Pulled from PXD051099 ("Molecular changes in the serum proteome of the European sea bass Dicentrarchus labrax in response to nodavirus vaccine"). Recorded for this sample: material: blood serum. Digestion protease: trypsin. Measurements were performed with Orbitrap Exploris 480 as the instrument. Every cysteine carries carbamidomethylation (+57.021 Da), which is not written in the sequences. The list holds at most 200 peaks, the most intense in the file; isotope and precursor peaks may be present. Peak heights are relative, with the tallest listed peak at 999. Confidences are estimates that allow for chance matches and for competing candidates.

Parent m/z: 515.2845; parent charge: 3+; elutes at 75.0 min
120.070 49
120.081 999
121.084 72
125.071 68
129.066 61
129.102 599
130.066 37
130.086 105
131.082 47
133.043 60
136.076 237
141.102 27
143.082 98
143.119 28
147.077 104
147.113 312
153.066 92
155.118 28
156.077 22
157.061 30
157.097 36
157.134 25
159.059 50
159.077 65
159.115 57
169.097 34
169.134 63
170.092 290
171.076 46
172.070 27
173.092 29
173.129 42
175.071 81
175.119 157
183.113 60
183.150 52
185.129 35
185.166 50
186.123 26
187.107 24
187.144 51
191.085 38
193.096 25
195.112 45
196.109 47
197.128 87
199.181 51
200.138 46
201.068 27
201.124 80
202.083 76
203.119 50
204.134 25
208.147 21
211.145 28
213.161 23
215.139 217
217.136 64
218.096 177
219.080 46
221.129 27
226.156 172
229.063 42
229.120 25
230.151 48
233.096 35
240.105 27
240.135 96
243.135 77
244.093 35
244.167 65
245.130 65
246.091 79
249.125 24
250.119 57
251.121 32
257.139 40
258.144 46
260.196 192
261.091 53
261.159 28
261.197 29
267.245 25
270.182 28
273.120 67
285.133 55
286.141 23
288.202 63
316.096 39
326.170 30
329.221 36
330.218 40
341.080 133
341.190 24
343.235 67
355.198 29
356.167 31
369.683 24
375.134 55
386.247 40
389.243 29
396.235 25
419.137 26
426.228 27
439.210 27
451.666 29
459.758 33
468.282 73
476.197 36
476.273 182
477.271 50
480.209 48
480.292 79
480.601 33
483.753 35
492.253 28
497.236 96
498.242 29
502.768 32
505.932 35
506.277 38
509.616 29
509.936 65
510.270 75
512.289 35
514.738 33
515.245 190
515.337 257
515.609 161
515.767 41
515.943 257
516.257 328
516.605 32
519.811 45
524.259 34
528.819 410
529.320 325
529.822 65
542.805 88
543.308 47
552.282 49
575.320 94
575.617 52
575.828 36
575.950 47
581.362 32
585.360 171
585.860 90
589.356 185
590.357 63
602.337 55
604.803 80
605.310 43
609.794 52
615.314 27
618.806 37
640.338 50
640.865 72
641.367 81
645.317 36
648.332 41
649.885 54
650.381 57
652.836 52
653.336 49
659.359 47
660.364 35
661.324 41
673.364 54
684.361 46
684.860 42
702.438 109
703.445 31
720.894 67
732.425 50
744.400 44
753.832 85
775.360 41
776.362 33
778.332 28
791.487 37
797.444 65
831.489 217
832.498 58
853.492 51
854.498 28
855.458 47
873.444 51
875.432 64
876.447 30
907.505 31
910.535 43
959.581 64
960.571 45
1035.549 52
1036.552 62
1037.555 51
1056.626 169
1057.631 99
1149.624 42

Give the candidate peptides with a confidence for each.
NMEIPKEILSELK
Assignment confidence: 99%

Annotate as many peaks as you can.
129.102 (y1-H2O); 528.819 (y9++); 529.320 (y9++ isotope); 147.113 (y1); 831.489 (y7); 260.196 (y2); 589.356 (y5); 476.273 (y4); 218.096 (a2); 585.360 (y10++); 1056.626 (y9); 702.438 (y6); 130.086 (y1-NH3); 1057.631 (y9 isotope); 585.860 (y10++ isotope); 641.367 (y11-NH3++); 246.091 (b2); 480.292 (y8++); 468.282 (internal-EIPK); 529.822 (y9++ 2nd isotope); 959.581 (y8); 590.357 (y5 isotope); 832.498 (y7 isotope); 650.381 (y11++ isotope); 375.134 (b3); 649.885 (y11++); 477.271 (y12+++); 519.811 (y9-H2O++); 229.063 (b2-NH3); 581.362 (internal-PKEIL); 703.445 (y6 isotope); 389.243 (y3); 355.198 (internal-PKE); 261.197 (y2 isotope); 509.616 (precursor-NH3+++)